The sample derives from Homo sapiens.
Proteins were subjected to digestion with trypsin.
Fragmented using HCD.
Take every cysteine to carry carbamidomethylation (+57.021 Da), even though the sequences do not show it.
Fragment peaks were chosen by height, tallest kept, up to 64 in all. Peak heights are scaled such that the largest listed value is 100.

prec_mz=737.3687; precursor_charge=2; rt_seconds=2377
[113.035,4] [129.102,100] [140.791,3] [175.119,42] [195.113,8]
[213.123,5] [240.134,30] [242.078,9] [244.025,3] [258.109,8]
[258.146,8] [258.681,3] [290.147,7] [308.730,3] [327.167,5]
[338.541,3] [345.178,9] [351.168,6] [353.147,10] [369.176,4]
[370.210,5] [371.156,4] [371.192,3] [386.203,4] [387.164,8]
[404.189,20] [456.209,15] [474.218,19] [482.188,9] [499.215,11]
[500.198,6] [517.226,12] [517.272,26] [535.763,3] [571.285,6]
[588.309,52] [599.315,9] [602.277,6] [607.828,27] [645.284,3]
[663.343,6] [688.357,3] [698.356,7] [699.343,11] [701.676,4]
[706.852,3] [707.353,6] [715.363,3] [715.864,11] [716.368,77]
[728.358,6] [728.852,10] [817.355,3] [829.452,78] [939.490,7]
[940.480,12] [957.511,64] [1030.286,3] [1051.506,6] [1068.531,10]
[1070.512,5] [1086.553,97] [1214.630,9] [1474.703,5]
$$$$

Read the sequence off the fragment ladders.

Precursor m/z 737.3687, charge 2+, neutral mass 1472.723 Da.

With water plus a proton (19.018) as the starting point, the y ladder from the C-terminus reads:
y1 175.119: +156.101 = R
y2 290.147: +115.028 = D
y3 404.189: +114.042 = N
y4 517.272: +113.083 = L/I
y5 588.309: +71.037 = A
y6 716.368: +128.059 = Q
y7 829.452: +113.084 = L/I
y8 957.511: +128.059 = Q
y9 1086.553: +129.042 = E
Going from the last y ion to the whole peptide (MH+): 387.18 = residues not identified by this step

b ions: N-terminus first, starting mass one proton (1.007):
b ion 517.226: +516.219 = residues not identified by this step
b ion 645.284: +128.058 = Q

These steps get as far as {387.18}EQLQALNDR, leaving the gaps open. L is written for L/I.

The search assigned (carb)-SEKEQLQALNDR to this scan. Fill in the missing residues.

(carb)-SEK weighs 387.175, for the gap of 387.18.
Its calculated mass is 1472.722 Da, and the precursor gives 1472.723.

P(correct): 0.99
Fragment annotation:
mz,ion
175.119,y1 +R
290.147,y2 +D
404.189,y3 +N
517.272,y4 +L
588.309,y5 +A
716.368,y6 +Q
829.452,y7 +L
957.511,y8 +Q
1086.553,y9 +E
607.828,y10++ +K
517.226,b4
645.284,b5 +Q
387.164,y3-NH3
571.285,y5-NH3
698.356,y6-H2O
699.343,y6-NH3
940.480,y8-NH3
599.315,y10-NH3++
663.343,y11-H2O++
242.078,b2-H2O
371.156,b3-NH3
499.215,b4-H2O
500.198,b4-NH3
728.358,p-H2O++
728.852,p-NH3++
240.134,int(EK-H2O)
258.109,int(EQ)
258.146,int(EK)
370.210,int(QLQ)
371.192,int(EQL)
386.203,int(KEQ)